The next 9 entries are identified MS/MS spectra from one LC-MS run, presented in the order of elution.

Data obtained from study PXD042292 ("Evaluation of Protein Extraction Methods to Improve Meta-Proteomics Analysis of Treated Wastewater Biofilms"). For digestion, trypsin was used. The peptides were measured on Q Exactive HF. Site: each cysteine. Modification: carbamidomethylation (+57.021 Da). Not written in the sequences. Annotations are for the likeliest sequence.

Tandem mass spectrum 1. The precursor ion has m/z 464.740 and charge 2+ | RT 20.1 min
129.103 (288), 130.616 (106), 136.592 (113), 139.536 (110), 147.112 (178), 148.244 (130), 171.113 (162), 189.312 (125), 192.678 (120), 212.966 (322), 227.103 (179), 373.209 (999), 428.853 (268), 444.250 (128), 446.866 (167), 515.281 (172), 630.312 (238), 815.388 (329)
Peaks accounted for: 147.112 -> y1 +K, 373.209 -> y3 +PE, 444.250 -> y4 +A, 515.281 -> y5 +A, 630.312 -> y6 +D, 815.388 -> y8 +GQ, 171.113 -> b2 +LG, 129.103 -> y1-H2O, 227.103 -> int. PE
Ranked matches:
1. LGQDAAPEK, probability 99%
Elemental formula: C39H65N11O15 | Matched intensity: 65%

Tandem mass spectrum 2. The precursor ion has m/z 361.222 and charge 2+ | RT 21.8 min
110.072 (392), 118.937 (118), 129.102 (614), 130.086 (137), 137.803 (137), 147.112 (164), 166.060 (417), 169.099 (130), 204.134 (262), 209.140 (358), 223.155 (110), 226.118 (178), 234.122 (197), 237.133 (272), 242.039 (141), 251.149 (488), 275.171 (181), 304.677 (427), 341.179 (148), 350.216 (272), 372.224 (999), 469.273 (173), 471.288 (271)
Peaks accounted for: 147.112 -> y1 +K, 204.134 -> y2 +G, 275.171 -> y3 +A, 372.224 -> y4 +P, 471.288 -> y5 +V, 304.677 -> y6²⁺ +H, 251.149 -> b2 +IH, 350.216 -> b3 +V, 129.102 -> y1-H2O, 130.086 -> y1-NH3, 223.155 -> a2, 169.099 -> int. PA, 209.140 -> int. HV-CO, 226.118 -> int. PAG, 237.133 -> int. HV, 110.072 -> immonium H
Ranked matches:
1. IHVPAGK, probability 99%
Elemental formula: C33H56N10O8 | Matched intensity: 80%

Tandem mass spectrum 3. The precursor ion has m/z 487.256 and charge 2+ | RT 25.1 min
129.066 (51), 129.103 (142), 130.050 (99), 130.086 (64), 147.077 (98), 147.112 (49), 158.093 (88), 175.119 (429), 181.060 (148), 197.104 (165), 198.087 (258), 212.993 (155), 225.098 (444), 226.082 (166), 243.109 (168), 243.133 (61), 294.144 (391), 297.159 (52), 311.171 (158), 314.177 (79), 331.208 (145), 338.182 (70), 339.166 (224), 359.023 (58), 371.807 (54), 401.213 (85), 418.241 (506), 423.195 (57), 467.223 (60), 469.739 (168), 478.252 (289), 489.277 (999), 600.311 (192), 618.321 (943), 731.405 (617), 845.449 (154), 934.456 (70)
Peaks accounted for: 175.119 -> y1 +R, 331.208 -> y3 +GV, 418.241 -> y4 +S, 489.277 -> y5 +A, 618.321 -> y6 +E, 731.405 -> y7 +L, 845.449 -> y8 +N, 243.109 -> b2 +QN, 158.093 -> y1-NH3, 401.213 -> y4-NH3, 600.311 -> y6-H2O, 225.098 -> b2-H2O, 226.082 -> b2-NH3, 338.182 -> b3-H2O, 339.166 -> b3-NH3, 467.223 -> b4-H2O, 478.252 -> precursor-H2O²⁺, 243.133 -> int. LE
Ranked matches:
1. QNLEASGVR, probability 99%
Elemental formula: C39H68N14O15 | Matched intensity: 71%

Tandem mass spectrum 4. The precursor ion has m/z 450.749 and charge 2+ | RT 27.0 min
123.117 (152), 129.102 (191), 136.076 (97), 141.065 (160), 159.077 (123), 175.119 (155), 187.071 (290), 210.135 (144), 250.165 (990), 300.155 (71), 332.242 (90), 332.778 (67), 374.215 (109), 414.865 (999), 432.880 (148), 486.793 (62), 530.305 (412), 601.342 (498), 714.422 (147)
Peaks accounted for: 175.119 -> y1 +R, 374.215 -> y3 +AQ, 530.305 -> y5 +GV, 601.342 -> y6 +A, 714.422 -> y7 +I, 187.071 -> b2 +GE, 300.155 -> b3 +I, 159.077 -> a2
Ranked matches:
1. GEIAGVAQR, probability 99%
Elemental formula: C37H65N13O13 | Matched intensity: 37%

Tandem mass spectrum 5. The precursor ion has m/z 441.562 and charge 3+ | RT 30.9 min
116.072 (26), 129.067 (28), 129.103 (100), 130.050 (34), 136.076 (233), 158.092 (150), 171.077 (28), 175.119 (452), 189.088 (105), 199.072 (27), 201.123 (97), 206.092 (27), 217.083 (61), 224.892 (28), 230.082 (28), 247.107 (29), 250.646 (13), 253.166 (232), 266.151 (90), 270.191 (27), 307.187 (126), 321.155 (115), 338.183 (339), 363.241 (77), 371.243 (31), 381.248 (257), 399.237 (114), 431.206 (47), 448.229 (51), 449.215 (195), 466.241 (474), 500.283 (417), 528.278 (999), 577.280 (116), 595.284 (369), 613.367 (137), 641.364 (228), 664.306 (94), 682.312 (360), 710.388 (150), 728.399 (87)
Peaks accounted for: 175.119 -> y1 +R, 338.183 -> y2 +Y, 466.241 -> y3 +Q, 595.284 -> y4 +E, 682.312 -> y5 +S, 270.191 -> b2 +LR, 399.237 -> b3 +E, 528.278 -> b4 +E, 641.364 -> b5 +L, 728.399 -> b6 +S, 158.092 -> y1-NH3, 321.155 -> y2-NH3, 448.229 -> y3-H2O, 449.215 -> y3-NH3, 664.306 -> y5-H2O, 253.166 -> b2-NH3, 710.388 -> b6-H2O, 371.243 -> a3, 500.283 -> a4, 613.367 -> a5, 189.088 -> int. SE-CO, 199.072 -> int. SE-H2O, 201.123 -> int. LS, 217.083 -> int. SE, 136.076 -> immonium Y
Ranked matches:
1. LREELSEQYR, probability 99%
Elemental formula: C56H91N17O20 | Matched intensity: 84%

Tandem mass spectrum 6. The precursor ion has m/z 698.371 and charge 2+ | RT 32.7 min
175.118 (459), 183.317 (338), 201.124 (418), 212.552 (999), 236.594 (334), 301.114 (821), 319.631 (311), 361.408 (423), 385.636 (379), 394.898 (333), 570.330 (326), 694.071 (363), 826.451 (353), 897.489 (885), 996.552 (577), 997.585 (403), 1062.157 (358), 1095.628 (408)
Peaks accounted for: 175.118 -> y1 +R, 570.330 -> y6, 826.451 -> y8 +QQ, 897.489 -> y9 +A, 996.552 -> y10 +V, 1095.628 -> y11 +V, 301.114 -> b3 +NGE
Ranked matches:
1. NGEVVAQQVGAAPR, probability 90%
Elemental formula: C58H98N20O20 | Matched intensity: 45%

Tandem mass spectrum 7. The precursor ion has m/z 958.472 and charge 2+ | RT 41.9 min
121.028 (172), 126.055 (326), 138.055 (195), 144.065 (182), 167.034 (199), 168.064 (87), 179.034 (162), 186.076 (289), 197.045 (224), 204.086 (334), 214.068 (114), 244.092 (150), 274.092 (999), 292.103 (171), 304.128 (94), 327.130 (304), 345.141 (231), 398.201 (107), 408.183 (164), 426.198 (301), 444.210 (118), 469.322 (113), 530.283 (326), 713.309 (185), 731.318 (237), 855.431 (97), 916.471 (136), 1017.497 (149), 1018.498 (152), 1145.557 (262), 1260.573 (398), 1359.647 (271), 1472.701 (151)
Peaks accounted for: 1017.497 -> y9, 1145.557 -> y11 +GA, 1260.573 -> y12 +D, 1359.647 -> y13 +V, 244.092 -> b2 +EN, 345.141 -> b3 +T, 444.210 -> b4 +V, 327.130 -> b3-H2O, 426.198 -> b4-H2O, 1018.498 -> y9 iso1
Ranked matches:
1. ENTVIVDGAGNTEQIAER, probability 90%
Elemental formula: C78H130N24O32 | Matched intensity: 32%

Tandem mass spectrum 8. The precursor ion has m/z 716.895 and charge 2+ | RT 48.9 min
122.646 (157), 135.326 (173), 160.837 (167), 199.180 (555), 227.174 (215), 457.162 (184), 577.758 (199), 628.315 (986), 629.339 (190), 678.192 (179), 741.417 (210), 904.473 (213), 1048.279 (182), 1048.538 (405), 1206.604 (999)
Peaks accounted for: 741.417 -> y6, 904.473 -> y7 +Y, 1048.538 -> y9 +GS, 1206.604 -> y11 +GT, 227.174 -> b2 +II, 199.180 -> a2
Ranked matches:
1. IIGTGSYLPEQVR, probability 90%
Elemental formula: C64H105N17O20 | Matched intensity: 52%

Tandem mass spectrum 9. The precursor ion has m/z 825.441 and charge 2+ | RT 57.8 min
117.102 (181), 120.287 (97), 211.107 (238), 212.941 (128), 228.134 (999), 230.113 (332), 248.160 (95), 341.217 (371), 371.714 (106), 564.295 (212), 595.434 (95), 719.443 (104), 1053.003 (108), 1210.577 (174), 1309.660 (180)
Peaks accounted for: 248.160 -> y2 +TK, 564.295 -> y5 +TNT, 1210.577 -> y11, 1309.660 -> y12 +V, 228.134 -> b2 +VQ, 341.217 -> b3 +L, 211.107 -> b2-NH3
Ranked matches:
1. VQLVGDDLFVTNTTK, probability 90%
Elemental formula: C73H120N18O25 | Matched intensity: 66%